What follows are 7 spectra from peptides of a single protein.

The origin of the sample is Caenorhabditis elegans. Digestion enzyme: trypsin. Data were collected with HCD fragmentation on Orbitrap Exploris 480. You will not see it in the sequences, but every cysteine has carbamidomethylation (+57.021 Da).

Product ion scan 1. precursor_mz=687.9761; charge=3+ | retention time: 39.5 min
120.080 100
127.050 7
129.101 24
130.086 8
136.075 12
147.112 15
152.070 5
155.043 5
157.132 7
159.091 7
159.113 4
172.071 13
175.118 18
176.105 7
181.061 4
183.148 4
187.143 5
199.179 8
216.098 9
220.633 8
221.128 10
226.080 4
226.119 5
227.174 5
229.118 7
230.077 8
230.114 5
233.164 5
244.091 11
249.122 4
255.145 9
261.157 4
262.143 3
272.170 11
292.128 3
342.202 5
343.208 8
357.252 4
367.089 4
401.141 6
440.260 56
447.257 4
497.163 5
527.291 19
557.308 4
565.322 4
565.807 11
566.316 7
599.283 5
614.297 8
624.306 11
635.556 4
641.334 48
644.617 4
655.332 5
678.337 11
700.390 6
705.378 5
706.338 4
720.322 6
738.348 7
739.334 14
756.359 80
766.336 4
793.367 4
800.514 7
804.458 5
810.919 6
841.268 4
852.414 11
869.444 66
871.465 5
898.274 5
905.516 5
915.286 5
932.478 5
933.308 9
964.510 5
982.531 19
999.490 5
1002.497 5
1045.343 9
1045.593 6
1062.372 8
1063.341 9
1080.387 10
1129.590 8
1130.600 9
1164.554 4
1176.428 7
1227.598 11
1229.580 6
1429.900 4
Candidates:
1. GNNDSADDSGFLLDNSPAPR (very strong)
Ions assigned: immonium F at 120.080, y7 at 756.359, y8 at 869.444, y4 at 440.260, y6 at 641.334, y5 at 527.291, y9 at 982.531, y1 at 175.118, y7-17 at 739.334, b2 at 172.071, y6-17 at 624.306, y2 at 272.170, y8-17 at 852.414, b11 at 1080.387, y10+i at 1130.600, b10 at 933.308, y2-17 at 255.145, y10 at 1129.590, y4(2+) at 220.633, y3 at 343.208, ND internal at 230.077, b11-18 at 1062.372, LL-28 internal at 199.179, LD internal at 229.118, y7-18 at 738.348, b12-17 at 1176.428, b4 at 401.141, FL-28 internal at 233.164, b2-17 at 155.043, y9-18 at 964.510, LLD internal at 342.202, LL internal at 227.174, FL internal at 261.157, SGF internal at 292.128

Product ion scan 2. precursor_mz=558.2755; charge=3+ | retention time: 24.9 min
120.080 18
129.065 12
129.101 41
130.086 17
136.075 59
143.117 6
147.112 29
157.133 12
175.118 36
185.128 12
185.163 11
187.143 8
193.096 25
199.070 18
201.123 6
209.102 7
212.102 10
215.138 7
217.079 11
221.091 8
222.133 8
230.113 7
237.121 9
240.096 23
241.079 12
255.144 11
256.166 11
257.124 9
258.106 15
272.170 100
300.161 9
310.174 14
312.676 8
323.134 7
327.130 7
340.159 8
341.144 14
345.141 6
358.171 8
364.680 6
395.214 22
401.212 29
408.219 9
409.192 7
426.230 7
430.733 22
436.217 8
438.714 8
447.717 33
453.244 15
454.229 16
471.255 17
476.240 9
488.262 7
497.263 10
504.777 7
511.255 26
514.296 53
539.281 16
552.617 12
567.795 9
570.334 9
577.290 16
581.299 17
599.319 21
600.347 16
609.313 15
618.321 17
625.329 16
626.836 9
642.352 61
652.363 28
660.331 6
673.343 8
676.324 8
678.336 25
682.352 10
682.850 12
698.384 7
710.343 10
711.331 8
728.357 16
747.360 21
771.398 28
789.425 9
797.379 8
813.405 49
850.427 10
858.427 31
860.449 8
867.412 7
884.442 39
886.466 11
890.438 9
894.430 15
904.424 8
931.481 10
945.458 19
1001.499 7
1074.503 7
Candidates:
1. QQTIQESSEQLEPR (very strong)
Ions assigned: y2 at 272.170, y5 at 642.352, y4 at 514.296, y1 at 175.118, y7 at 858.427, y3 at 401.212, y6 at 771.398, b2-17 at 240.096, b5 at 599.319, y8 at 945.458, b4 at 471.255, b5-18 at 581.299, b4-17 at 454.229, y5-17 at 625.329, b6 at 728.357, b4-18 at 453.244, b3-17 at 341.144, y2-17 at 255.144, b6-18 at 710.343, b2 at 257.124, b3 at 358.171, y5-18(2+) at 312.676, b3-18 at 340.159, b7-18 at 797.379, b6-17 at 711.331, y9 at 1074.503, QES-18 internal at 327.130, QES internal at 345.141

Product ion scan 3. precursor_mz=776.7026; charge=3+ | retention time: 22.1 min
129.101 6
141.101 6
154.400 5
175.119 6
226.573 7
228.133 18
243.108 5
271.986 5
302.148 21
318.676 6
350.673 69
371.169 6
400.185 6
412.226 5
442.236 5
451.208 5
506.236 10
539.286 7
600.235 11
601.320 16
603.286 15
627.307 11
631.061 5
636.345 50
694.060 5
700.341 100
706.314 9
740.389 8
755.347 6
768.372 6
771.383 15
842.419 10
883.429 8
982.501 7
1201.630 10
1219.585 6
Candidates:
1. INPSSQLNQQSSSDAAPPPSM[Oxidation]R (very strong)
Ions assigned: y6 at 700.341, y6(2+) at 350.673, y6-64 at 636.345, y5(2+) at 302.148, b2 at 228.133, y5 at 603.286, y7 at 771.383, b6 at 627.307, y8 at 842.419, y4 at 506.236, b7 at 740.389, b9 at 982.501, y6-64(2+) at 318.676, y1 at 175.119, y4-64 at 442.236, NQ internal at 243.108

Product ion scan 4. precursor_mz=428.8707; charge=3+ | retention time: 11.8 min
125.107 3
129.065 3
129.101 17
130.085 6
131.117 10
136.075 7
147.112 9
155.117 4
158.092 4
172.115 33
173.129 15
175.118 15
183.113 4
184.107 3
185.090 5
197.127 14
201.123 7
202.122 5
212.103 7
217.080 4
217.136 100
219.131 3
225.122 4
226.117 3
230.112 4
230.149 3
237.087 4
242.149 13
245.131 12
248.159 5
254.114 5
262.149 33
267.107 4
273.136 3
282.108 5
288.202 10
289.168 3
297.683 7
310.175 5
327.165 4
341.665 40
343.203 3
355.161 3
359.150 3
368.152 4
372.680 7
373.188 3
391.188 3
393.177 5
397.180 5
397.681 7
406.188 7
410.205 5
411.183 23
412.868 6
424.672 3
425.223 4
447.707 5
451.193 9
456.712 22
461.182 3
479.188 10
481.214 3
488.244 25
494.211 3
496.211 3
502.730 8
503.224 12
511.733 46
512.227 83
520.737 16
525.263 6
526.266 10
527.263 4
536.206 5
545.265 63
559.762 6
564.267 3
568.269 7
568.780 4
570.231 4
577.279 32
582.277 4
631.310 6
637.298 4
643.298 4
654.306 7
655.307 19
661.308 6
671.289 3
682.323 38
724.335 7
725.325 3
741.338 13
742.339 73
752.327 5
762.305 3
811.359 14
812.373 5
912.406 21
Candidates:
1. MLQTEHGPESR (very strong)
Ions assigned: a2 at 217.136, b9(2+) at 512.227, y5 at 545.265, y9-18(2+) at 511.733, y6(2+) at 341.665, y6 at 682.323, y2 at 262.149, y10(2+) at 577.279, y4 at 488.244, y8(2+) at 456.712, y8 at 912.406, y9(2+) at 520.737, y1 at 175.118, y7 at 811.359, LQ internal at 242.149, b9-18(2+) at 503.224, b2 at 245.131, QT-18 internal at 212.103, y10-18(2+) at 568.269, y7(2+) at 406.188, y7-18(2+) at 397.180, b8(2+) at 447.707, TEH internal at 368.152, ES internal at 217.080, EH internal at 267.107, QT internal at 230.112, y1-17 at 158.092, y3 at 391.188, b3 at 373.188, y5(2+) at 273.136, QTEH internal at 496.211

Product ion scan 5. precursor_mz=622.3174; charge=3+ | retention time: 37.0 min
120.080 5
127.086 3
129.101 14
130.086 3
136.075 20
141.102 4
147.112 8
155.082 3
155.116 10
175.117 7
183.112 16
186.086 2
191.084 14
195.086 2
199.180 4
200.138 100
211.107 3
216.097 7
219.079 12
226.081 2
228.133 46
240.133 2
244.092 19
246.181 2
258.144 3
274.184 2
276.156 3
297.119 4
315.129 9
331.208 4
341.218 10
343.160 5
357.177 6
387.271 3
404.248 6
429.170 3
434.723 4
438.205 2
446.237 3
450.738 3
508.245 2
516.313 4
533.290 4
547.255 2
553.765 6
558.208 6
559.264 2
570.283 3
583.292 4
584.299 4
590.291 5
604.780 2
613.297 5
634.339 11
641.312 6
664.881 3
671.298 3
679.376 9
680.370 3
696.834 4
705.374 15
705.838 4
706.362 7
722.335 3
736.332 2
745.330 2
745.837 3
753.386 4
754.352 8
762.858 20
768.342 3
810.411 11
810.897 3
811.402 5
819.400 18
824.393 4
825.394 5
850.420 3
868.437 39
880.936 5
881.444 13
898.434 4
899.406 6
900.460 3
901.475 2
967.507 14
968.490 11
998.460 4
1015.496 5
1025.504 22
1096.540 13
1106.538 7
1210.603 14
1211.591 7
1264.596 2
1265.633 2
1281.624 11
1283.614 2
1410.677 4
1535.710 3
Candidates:
1. NLINEANEVYATEKEK (very strong)
Ions assigned: a2 at 200.138, b2 at 228.133, y7 at 868.437, y13(2+) at 762.858, immonium Y at 136.075, NE internal at 244.092, y14(2+) at 819.400, y6 at 705.374, y10 at 1210.603, y8 at 967.507, y1-18 at 129.101, y9 at 1096.540, y5 at 634.339, y11 at 1281.624, b3 at 341.218, NEA internal at 315.129, y1 at 147.112, y13-17(2+) at 754.352, NE-28 internal at 216.097, y3 at 404.248, y11(2+) at 641.312, INE internal at 357.177, y14-17(2+)+i at 811.402, NEV internal at 343.160, y12(2+) at 705.838, y12 at 1410.677, NEA-18 internal at 297.119, b5 at 584.299, y4 at 533.290, y12-18(2+) at 696.834, y7(2+) at 434.723, b2-17 at 211.107, y1-17 at 130.086, y2-18 at 258.144, y2 at 276.156, y14-17(2+) at 810.897, y7-18 at 850.420, NEAN internal at 429.170, NE-18 internal at 226.081, AN internal at 186.086, y11-17 at 1264.596

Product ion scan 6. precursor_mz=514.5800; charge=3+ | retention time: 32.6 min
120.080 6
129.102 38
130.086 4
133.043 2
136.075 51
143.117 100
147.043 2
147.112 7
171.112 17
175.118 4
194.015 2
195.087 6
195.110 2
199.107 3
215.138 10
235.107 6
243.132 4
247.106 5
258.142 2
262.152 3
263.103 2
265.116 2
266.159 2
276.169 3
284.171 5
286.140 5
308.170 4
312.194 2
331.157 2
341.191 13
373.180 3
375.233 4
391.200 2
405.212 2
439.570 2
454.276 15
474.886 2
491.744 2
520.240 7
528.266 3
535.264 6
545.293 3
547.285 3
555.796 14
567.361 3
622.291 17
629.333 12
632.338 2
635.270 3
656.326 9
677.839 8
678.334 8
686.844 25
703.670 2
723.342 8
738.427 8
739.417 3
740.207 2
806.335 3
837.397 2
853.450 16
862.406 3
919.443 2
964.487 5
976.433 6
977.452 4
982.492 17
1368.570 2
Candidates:
1. TPLSEQYTSCLSR (very strong)
Ions assigned: immonium Y at 136.075, a2 at 171.112, y5 at 622.291, b6 at 656.326, y6 at 723.342, y4 at 535.264, y3 at 375.233, y1 at 175.118, b5 at 528.266, b2 at 199.107, y2 at 262.152, immonium C(cam) at 133.043, b3 at 312.194

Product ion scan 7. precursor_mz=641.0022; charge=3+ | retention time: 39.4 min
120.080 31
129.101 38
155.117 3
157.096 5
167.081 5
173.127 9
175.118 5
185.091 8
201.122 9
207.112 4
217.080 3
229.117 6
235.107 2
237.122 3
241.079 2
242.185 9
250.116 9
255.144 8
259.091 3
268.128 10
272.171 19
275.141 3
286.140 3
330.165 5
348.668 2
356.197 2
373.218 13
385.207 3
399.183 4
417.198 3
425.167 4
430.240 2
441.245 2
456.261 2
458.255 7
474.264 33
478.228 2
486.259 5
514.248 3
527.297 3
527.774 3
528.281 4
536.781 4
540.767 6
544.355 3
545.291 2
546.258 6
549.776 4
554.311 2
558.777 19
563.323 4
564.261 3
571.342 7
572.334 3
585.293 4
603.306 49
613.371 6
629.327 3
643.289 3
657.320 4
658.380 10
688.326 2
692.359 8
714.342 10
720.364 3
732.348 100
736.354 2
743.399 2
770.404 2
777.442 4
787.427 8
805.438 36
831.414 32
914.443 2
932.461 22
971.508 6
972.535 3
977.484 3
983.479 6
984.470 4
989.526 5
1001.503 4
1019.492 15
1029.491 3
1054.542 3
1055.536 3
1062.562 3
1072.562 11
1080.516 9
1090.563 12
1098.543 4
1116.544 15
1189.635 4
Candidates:
1. LKTDISFPSTVEETTPR (strong)
2. KLTDISFPSTVEETTPR (very weak)
The peaks leave doubt about the order of one residue pair.
Ions assigned (best match): y6 at 732.348, y5 at 603.306, b7 at 805.438, y4 at 474.264, y7 at 831.414, immonium F at 120.080, y8 at 932.461, y2 at 272.171, y10(2+) at 558.777, y9 at 1019.492, y10 at 1116.544, y3 at 373.218, b10 at 1090.563, b10-18 at 1072.562, y6-18 at 714.342, b6 at 658.380, PST-18 internal at 268.128, b2 at 242.185, IS internal at 201.122, IS-28 internal at 173.127, PS internal at 185.091, b7-18 at 787.427, y2-17 at 255.144, b5 at 571.342, b4 at 458.255, b9-18 at 971.508, DI internal at 229.117, b9-18(2+) at 486.259, PS-18 internal at 167.081, TDI internal at 330.165, PS-28 internal at 157.096, b9 at 989.526, y1 at 175.118, y5-18 at 585.293, b10-18(2+) at 536.781, SF-28 internal at 207.112, b11 at 1189.635, a7 at 777.442, y10-18 at 1098.543, y10-18(2+) at 549.776, TD internal at 217.080, TDIS internal at 417.198, PSTVE internal at 514.248, PST internal at 286.140, EE internal at 259.091, PSTVEE internal at 643.289, PSTV internal at 385.207, b5-17 at 554.311, y8-18 at 914.443, EE-18 internal at 241.079, y4-18 at 456.261, SF internal at 235.107

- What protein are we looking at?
  Regulator of spindle assembly protein 2 (rsa-2, G5EFV3).

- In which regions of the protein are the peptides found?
  TPLSEQYTSCLSR (143-155), QQTIQESSEQLEPR (179-192), INPSSQLNQQSSSDAAPPPSMR (408-429), LKTDISFPSTVEETTPR (531-547), GNNDSADDSGFLLDNSPAPR (692-711), MLQTEHGPESR (847-857), NLINEANEVYATEKEK (915-930).

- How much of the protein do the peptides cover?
  That is 113 of 947 residues, so 12%.